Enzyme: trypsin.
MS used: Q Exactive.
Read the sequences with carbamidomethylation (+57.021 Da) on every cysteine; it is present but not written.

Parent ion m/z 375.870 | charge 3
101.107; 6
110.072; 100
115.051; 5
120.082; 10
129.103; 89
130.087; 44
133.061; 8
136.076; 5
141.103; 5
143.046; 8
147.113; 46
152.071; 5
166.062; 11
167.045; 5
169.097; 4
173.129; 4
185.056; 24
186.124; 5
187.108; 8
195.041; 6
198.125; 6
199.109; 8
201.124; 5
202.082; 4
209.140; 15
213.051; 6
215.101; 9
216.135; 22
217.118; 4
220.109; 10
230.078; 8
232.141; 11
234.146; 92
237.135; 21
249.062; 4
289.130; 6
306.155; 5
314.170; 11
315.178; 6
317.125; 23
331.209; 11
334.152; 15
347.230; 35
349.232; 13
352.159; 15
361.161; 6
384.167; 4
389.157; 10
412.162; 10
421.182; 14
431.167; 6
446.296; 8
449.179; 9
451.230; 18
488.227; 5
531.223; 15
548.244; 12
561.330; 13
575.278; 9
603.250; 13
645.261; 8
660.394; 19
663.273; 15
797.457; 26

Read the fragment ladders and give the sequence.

Neutral precursor mass: 1124.588 Da, from m/z 375.870 at charge 3+.

The y series goes from the C-terminus, and its starting value is water plus a proton (19.018):
y1 147.113: +128.095 = K
y2 234.146: +87.033 = S
y3 347.230: +113.084 = L/I
y4 446.296: +99.066 = V
y5 561.330: +115.034 = D
y6 660.394: +99.064 = V
y7 797.457: +137.063 = H
Gap between the last y ion and the whole peptide (MH+): 328.14 = residues not identified by this step

Result: {328.14}HVDVLSK, incomplete where a mass is shown. Mass does not tell L from I, so L stands for either.

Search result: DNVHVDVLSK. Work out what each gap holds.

Gap 328.14 -> DNV (328.138)
Peptide mass: 1124.583 Da (calculated).

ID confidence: 99%
Identified fragments: 101.107 -> imm K, 110.072 -> imm H, 129.103 -> y1-H2O, 130.087 -> y1-NH3, 147.113 -> y1, 173.129 -> internal-LS-CO, 187.108 -> internal-VD-CO, 201.124 -> internal-LS, 202.082 -> a2, 209.140 -> internal-VH-CO, 213.051 -> b2-NH3, 215.101 -> internal-VD, 216.135 -> y2-H2O, 217.118 -> y2-NH3, 230.078 -> b2, 234.146 -> y2, 237.135 -> internal-VH, 314.170 -> internal-VDV, 347.230 -> y3, 446.296 -> y4, 449.179 -> b4-NH3, 451.230 -> internal-VHVD, 548.244 -> b5-NH3, 561.330 -> y5, 660.394 -> y6, 663.273 -> b6-NH3, 797.457 -> y7